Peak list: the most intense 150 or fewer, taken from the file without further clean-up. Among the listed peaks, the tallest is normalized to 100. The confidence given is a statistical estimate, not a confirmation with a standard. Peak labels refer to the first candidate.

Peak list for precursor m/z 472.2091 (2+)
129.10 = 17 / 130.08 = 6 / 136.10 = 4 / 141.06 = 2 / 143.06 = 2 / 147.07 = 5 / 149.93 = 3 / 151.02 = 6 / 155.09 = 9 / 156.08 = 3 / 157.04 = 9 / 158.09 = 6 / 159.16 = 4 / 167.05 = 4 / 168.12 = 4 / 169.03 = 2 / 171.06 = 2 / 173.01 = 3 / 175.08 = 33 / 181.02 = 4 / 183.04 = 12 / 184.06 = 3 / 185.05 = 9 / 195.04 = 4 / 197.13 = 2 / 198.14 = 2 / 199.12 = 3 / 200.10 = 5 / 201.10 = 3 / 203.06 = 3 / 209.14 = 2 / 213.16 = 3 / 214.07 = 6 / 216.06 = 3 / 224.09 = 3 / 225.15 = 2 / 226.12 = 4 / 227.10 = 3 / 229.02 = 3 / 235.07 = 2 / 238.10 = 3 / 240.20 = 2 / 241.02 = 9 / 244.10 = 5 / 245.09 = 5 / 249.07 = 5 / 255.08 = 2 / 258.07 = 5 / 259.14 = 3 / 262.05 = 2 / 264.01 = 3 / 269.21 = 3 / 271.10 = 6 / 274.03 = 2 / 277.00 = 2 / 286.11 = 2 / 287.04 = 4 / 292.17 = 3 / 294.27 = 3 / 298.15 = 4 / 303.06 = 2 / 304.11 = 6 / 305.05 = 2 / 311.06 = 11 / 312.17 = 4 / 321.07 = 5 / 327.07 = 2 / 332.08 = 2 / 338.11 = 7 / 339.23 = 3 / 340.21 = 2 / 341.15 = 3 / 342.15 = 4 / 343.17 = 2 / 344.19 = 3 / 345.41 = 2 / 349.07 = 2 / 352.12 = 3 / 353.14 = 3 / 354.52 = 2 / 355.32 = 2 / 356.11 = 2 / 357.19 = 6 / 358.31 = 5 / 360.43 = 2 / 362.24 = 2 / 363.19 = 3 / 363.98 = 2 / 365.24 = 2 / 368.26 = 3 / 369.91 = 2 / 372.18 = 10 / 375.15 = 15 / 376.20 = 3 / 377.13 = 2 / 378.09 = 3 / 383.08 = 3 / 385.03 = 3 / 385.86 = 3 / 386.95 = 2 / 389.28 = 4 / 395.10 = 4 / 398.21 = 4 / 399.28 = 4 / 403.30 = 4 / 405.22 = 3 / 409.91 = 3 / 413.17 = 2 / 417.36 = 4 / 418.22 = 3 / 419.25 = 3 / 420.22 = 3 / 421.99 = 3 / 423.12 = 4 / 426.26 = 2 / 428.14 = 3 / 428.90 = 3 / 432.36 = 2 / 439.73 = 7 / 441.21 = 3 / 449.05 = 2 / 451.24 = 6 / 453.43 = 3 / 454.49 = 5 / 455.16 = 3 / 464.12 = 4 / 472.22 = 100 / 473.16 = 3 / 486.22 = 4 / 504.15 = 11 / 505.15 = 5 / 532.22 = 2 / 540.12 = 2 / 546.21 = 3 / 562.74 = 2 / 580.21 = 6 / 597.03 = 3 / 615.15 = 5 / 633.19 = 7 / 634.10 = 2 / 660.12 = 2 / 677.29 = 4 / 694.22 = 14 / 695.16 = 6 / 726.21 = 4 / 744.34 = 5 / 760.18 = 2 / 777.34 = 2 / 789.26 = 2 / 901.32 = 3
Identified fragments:
175.08	y1
304.11	y2
375.15	y3
504.15	y4
633.19	y5
183.04	b2
311.06	b3
157.04	y1-H2O
286.11	y2-H2O
287.04	y2-NH3
486.22	y4-H2O
423.12	b4-NH3
155.09	a2
376.20	y3 isotope
505.15	y4 isotope
634.10	y5 isotope
Peptide call: (-17.03)-QAQEEAER (prob. 0.99)
Molecular formula: C37H58N12O17 | Calculated monoisotopic mass: 942.4043 Da | Intensity explained: 19% | Source protein: Plectin (Plec, P30427)

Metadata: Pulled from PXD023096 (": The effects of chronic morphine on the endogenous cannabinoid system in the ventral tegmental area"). Organism of origin: Rattus norvegicus. Conditions of this sample: strain: Sprague Dawley; material: ventral tegmental area tissue; extract: RIPA lysate, SDS-PAGE in-gel trypsin digest. The peptides were measured on Orbitrap Fusion Lumos. Fragments were measured at unit resolution, so match them within 0.5 m/z.